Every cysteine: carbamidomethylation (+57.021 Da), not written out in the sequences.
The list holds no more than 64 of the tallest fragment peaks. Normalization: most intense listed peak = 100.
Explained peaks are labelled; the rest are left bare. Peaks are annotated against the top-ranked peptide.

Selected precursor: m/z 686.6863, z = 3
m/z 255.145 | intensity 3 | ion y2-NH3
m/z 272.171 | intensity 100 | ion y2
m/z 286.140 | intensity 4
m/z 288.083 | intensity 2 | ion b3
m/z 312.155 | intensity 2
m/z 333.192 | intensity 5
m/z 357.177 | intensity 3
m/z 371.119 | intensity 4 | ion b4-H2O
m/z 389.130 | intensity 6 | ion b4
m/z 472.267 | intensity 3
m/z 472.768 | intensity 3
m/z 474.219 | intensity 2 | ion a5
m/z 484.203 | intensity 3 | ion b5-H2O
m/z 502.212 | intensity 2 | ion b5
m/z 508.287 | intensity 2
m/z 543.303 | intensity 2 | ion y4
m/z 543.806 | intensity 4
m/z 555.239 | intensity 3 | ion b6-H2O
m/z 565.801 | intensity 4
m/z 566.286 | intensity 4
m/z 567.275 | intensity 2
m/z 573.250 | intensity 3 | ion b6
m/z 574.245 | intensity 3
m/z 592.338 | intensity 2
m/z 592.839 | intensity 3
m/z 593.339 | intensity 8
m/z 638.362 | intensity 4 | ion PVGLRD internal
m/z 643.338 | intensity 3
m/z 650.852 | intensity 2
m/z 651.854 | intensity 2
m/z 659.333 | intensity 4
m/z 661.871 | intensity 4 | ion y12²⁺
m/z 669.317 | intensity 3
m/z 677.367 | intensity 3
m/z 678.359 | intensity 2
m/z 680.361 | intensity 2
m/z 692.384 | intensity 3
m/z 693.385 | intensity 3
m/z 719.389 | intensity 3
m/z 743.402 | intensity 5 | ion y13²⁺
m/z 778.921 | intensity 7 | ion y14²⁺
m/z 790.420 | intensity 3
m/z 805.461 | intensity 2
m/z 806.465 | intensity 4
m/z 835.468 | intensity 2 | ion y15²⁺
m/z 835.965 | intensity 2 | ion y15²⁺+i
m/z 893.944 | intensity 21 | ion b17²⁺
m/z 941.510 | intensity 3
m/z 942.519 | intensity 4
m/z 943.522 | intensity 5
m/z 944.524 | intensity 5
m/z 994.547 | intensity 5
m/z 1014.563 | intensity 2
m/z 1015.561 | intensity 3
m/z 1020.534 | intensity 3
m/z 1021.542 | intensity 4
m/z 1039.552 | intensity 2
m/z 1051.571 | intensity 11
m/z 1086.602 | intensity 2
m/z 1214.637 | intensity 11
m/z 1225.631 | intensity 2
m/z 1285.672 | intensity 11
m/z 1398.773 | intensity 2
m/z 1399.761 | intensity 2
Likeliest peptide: GDDTLAYGPMKPVGLRDPR, highly likely, 90%
Mods: none | Molecular formula: C89H144N26O28S | Explained intensity: 51% | Species: Myxococcus xanthus | Neutral mass: 2057.037 Da | Residues whose order the peaks leave open: G1-D3, G8-L15, R16-D17, P18-R19

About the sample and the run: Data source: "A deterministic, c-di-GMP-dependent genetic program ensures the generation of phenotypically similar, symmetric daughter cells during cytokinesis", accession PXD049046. Source organism: Myxococcus xanthus. Sample conditions: material: cells; treatment: biotin 100 µM and cephalexin 35 µg/ml; time: 4 h; medium: 1% CTT liquid medium; extract: streptavidin enrichment of biotinylated proteins, on-bead tryptic digest. Proteins were subjected to digestion with trypsin. Spectra were recorded on Orbitrap Exploris 480 using HCD fragmentation.